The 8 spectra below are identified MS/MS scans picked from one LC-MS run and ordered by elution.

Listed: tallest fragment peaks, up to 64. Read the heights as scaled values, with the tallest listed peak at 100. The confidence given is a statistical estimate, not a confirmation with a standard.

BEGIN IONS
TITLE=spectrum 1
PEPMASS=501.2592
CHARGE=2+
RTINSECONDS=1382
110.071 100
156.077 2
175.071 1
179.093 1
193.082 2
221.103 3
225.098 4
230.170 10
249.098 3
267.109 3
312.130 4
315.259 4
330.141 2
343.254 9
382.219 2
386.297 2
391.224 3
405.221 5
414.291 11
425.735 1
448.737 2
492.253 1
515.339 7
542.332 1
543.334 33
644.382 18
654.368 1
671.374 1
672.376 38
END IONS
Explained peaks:
y2	193.082
y3	330.141
b1	343.254
b2	414.291
b3	543.334
b4	672.376
b5(2+)	405.221
b6(2+)	448.737
y2-H2O	175.071
y3-H2O	312.130
b4-H2O	654.368
a1	315.259
a2	386.297
a3	515.339
a4	644.382
p-H2O(2+)	492.253
int. HS	225.098
int. EH-H2O	249.098
int. EH	267.109
imm H	110.071
tag ion	230.170
Best match: (tmt)-LAEEHSS
Confidence in the match: firm, 99%
Alternatives: nothing close
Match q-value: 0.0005 | Protein's organism: Homo sapiens | Observed mass: 1000.504 Da

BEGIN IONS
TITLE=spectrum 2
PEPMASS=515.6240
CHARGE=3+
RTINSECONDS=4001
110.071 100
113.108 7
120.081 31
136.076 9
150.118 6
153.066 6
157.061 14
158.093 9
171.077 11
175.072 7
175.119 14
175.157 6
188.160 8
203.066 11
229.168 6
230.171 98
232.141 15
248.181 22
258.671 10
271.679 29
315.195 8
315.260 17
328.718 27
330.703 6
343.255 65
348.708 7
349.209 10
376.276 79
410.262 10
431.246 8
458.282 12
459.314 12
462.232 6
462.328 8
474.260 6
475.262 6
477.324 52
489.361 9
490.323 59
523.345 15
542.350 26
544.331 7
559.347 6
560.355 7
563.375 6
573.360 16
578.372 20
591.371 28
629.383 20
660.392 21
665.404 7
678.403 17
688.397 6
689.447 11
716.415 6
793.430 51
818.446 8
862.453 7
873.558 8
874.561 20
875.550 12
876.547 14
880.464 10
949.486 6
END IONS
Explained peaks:
y1	376.276
y2	477.324
y3	578.372
y4	665.404
b1	343.255
b2	490.323
b3	591.371
b4	678.403
b5	793.430
b6	880.464
y2-H2O	459.314
b3-H2O	573.360
b4-H2O	660.392
b6-H2O	862.453
b7-H2O	949.486
a1	315.260
a2	462.328
a3	563.375
int. SS-H2O	157.061
int. SS	175.072
int. SD	203.066
imm F	120.081
tag ion	230.171
Best match: (tmt)-LFTSDSSTTK(tmt)
Confidence in the match: firm, 99%
Alternatives: nothing close
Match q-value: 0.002 | Protein's organism: Homo sapiens | Observed mass: 1543.850 Da

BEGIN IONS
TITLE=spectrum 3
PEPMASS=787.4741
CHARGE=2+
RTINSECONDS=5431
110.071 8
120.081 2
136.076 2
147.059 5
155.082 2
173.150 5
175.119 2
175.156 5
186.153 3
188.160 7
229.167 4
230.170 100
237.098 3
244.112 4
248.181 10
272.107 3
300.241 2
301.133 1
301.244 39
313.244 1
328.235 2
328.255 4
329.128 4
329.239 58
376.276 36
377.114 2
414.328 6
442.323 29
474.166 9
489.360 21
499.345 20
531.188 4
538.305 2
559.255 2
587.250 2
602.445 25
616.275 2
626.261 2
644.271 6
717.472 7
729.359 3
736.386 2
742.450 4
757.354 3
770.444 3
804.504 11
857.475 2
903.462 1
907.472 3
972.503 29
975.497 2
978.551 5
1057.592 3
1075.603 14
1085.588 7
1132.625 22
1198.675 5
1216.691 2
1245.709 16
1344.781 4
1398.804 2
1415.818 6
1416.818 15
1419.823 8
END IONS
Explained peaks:
y1	376.276
y2	489.360
y3	602.445
y4	717.472
y5	804.504
y6	978.551
y7	1075.603
y7(2+)	538.305
y8	1132.625
y9	1245.709
b1	329.239
b2	442.323
b3	499.345
b5	770.444
b6	857.475
b7	972.503
b8	1085.588
b9	1198.675
y7-H2O	1057.592
a1	301.244
a2	414.328
a5	742.450
int. GP	155.082
int. PC[+71.0371]-CO	244.112
int. PC[+71.0371]	272.107
int. GPC[+71.0371]	329.128
int. C[+71.0371]SD	377.114
int. PC[+71.0371]SD	474.166
int. PC[+71.0371]SDI	587.250
tag ion	230.170
Best match: [+229.1629]-VLGPC[+71.0371]SDILK[+229.1629]
Confidence in the match: good, 90%
Alternatives: nothing close
Protein's organism: Homo sapiens | Observed mass: 1572.934 Da

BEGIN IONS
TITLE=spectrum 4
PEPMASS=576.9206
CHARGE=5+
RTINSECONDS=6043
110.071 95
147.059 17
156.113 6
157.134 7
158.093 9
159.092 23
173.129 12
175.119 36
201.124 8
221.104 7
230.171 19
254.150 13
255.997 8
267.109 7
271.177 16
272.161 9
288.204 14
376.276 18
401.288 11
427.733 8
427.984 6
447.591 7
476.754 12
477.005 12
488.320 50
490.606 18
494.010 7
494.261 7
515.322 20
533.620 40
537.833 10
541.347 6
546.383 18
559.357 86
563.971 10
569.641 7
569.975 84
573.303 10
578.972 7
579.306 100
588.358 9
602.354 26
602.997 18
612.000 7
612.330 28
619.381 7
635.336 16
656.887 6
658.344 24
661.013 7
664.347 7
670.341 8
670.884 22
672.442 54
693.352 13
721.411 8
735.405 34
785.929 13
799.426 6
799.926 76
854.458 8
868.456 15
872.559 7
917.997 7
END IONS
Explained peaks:
y1	175.119
y2	288.204
y3	401.288
y4	488.320
y5	559.357
y6	672.442
y8	872.559
b4	588.358
b6(2+)	537.833
b7(2+)	602.354
b8(2+)	670.884
b8(3+)	447.591
b9(2+)	735.405
b9(3+)	490.606
b10(2+)	799.926
b10(3+)	533.620
b11(2+)	868.456
b11(3+)	579.306
b12(2+)	917.997
b12(3+)	612.330
b13(3+)	670.341
y1-NH3	158.093
y2-NH3	271.177
y5-H2O	541.347
int. SI-CO	173.129
int. SI	201.124
int. LAS-H2O	254.150
int. EH	267.109
int. LAS	272.161
imm H	110.071
tag ion	230.171
Best match: [+229.1629]-VGTTEK[+229.1629]EHEEHVC[+71.0371]SILASLLR
Confidence in the match: good, 90%
Alternatives: nothing close
Protein's organism: Homo sapiens | Observed mass: 2879.567 Da

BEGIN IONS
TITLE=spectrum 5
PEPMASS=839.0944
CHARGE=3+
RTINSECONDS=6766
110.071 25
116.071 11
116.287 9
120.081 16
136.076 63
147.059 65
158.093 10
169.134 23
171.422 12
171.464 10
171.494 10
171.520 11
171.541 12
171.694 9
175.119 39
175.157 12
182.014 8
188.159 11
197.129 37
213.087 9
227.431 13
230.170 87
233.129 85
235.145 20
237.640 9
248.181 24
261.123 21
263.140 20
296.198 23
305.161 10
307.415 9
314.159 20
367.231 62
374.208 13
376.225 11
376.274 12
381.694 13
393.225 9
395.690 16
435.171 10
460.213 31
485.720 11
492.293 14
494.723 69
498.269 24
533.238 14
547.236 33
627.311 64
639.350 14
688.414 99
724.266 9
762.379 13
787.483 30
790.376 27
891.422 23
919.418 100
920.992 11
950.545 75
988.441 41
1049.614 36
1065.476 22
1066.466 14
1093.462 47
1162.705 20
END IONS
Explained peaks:
y1	175.119
y3	393.225
y4	492.293
y6	688.414
y7	787.483
y8	950.545
y9	1049.614
y10	1162.705
b1	367.231
b2	498.269
b3	627.311
b3(2+)	314.159
b4	790.376
b4(2+)	395.690
b5	919.418
b5(2+)	460.213
b6	1093.462
b6(2+)	547.236
y1-NH3	158.093
y2-NH3	305.161
a4	762.379
a5	891.422
a6	1065.476
int. VP-CO	169.134
int. VP	197.129
int. PY-CO	233.129
int. VY-CO	235.145
int. PY	261.123
int. VY	263.140
int. VPV	296.198
int. PYL	374.208
int. YLV	376.225
int. C[+71.0371]PY	435.171
imm H	110.071
imm F	120.081
imm Y	136.076
tag ion	230.170
Best match: [+229.1629]-HMEYEC[+71.0371]PYLVYVPVVAFR
Confidence in the match: good, 90%
Alternatives: nothing close
Protein's organism: Homo sapiens | Observed mass: 2514.261 Da

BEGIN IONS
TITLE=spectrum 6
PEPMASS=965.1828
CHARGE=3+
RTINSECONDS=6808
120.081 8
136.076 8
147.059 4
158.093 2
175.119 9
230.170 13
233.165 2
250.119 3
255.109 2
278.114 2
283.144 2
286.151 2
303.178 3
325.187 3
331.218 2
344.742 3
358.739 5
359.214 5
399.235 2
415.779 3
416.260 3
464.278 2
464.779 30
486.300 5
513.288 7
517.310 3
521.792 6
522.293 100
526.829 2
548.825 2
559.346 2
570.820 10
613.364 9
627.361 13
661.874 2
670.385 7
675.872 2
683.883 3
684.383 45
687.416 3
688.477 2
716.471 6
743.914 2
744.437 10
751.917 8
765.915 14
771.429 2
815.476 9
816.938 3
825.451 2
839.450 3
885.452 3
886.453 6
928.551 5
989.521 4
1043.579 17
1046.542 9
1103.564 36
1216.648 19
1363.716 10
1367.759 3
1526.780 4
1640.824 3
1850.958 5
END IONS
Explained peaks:
y1	175.119
y3	303.178
y4	416.260
y5	517.310
y7	687.416
y8	744.437
y9	815.476
y10	989.521
y11	1046.542
y12	1103.564
y13	1216.648
y14	1363.716
y15	1526.780
y16	1640.824
y18	1850.958
b1	359.214
b2	716.471
b2(2+)	358.739
b4	928.551
b4(2+)	464.779
b5	1043.579
b5(2+)	522.293
b6(2+)	570.820
b7(2+)	627.361
b8	1367.759
b8(2+)	684.383
b9(2+)	765.915
b10(2+)	839.450
y1-NH3	158.093
y3-NH3	286.151
y4-NH3	399.235
y6-NH3	613.364
y7-NH3	670.385
b5-H2O(2+)	513.288
b8-NH3(2+)	675.872
a1	331.218
a2	688.477
int. NY-CO	250.119
int. NY	278.114
int. PLN	325.187
imm F	120.081
imm Y	136.076
tag ion	230.170
Best match: [+229.1629]-EK[+229.1629]PDDPLNYFLGGC[+71.0371]AGGLTLGAR
Confidence in the match: good, 90%
Alternatives: nothing close
Protein's organism: Homo sapiens | Observed mass: 2892.527 Da

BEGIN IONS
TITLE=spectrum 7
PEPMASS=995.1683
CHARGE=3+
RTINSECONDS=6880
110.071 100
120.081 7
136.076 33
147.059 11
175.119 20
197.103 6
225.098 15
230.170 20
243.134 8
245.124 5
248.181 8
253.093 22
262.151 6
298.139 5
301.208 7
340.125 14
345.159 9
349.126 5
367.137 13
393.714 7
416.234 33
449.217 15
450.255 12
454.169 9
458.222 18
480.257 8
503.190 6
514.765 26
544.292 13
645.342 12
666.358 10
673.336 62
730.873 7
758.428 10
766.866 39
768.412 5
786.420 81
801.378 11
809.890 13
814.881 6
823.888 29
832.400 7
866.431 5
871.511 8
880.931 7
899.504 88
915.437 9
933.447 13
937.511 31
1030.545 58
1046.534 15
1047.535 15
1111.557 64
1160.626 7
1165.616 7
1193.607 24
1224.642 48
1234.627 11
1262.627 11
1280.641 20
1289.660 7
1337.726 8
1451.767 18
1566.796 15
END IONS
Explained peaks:
y1	175.119
y2	262.151
y4	480.257
y6	666.358
y9	937.511
y10	1111.557
y11	1224.642
y12	1337.726
y13	1451.767
y14	1566.796
b1	301.208
b2	416.234
b3	544.292
b4	673.336
b5	786.420
b6	899.504
b7	1030.545
b8	1193.607
b9	1280.641
b11(2+)	766.866
b12(2+)	823.888
y2-NH3	245.124
b5-H2O	768.412
b9-H2O	1262.627
b12-H2O(2+)	814.881
a4	645.342
a5	758.428
a6	871.511
a8	1165.616
int. SH-CO	197.103
int. SH	225.098
int. EL	243.134
int. HD	253.093
int. SHD	340.125
int. IC[+71.0371]G	345.159
int. HDN	367.137
int. SHDN	454.169
int. YSHD	503.190
imm H	110.071
imm F	120.081
imm Y	136.076
tag ion	230.170
Best match: [+229.1629]-ADQELLMYSHDNIIC[+71.0371]GITSVAFSR
Confidence in the match: good, 90%
Alternatives: nothing close
Protein's organism: Homo sapiens | Observed mass: 2982.483 Da

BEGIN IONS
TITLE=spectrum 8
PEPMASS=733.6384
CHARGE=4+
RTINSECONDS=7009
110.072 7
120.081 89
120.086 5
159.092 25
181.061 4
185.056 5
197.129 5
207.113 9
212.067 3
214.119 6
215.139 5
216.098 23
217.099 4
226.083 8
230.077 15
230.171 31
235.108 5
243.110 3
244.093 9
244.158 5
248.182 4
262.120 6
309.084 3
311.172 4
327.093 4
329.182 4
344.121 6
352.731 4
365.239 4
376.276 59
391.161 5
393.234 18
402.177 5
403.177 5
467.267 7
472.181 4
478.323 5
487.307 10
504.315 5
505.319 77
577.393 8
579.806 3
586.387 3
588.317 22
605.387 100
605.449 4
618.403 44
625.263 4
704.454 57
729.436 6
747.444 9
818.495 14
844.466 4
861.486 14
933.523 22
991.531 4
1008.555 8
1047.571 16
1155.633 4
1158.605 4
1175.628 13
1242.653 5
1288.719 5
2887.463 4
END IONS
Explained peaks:
y1	376.276
y2	505.319
y3	618.403
y4	747.444
y5	861.486
y6	1008.555
y7	1155.633
y8	1242.653
b1	393.234
b3	605.387
b4	704.454
b5	818.495
b6	933.523
b7	1047.571
b8	1175.628
b9	1288.719
y2-H2O	487.307
y2-H2O(2+)	244.158
y4-H2O	729.436
y5-NH3	844.466
y6-NH3	991.531
b8-NH3	1158.605
a1	365.239
a2	478.323
a3	577.393
int. SF-CO	207.113
int. VN	214.119
int. SQ	216.098
int. SF-H2O	217.099
int. NE-H2O	226.083
int. ND	230.077
int. SF	235.108
int. NQ	243.110
int. NE	244.093
int. FN	262.120
int. QIS-H2O	311.172
int. QIS	329.182
int. NDN	344.121
int. FNE	391.161
int. SQW	402.177
int. NDNQ	472.181
imm F	120.081
imm W	159.092
tag ion	230.171
Best match: (tmt)-YLVVNDNQISQWSFFNELEK(tmt)
Confidence in the match: firm, 99%
Alternatives: nothing close
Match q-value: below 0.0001 | Protein's organism: Homo sapiens | Observed mass: 2930.524 Da

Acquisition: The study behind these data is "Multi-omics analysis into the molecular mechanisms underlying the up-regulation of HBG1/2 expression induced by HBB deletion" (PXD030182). The origin of the sample is Homo sapiens. The study asks how homozygous knockout of HBB in the human erythroid progenitor cell line HUDEP2 leads to up-regulation of HBG1/2 (fetal globin). Wild-type and HBB-knockout cells (three biological replicates each) were compared by ATAC-seq, RNA-seq, TMT-labelled proteomics and TiO2-enriched phosphoproteomics. Recorded for this sample: strain: HUDEP2; material: cells; mixed conditions: wild type and HBB knockout. Protein cleavage by trypsin. Tandem mass spectra were obtained on LTQ Orbitrap by means of HCD fragmentation.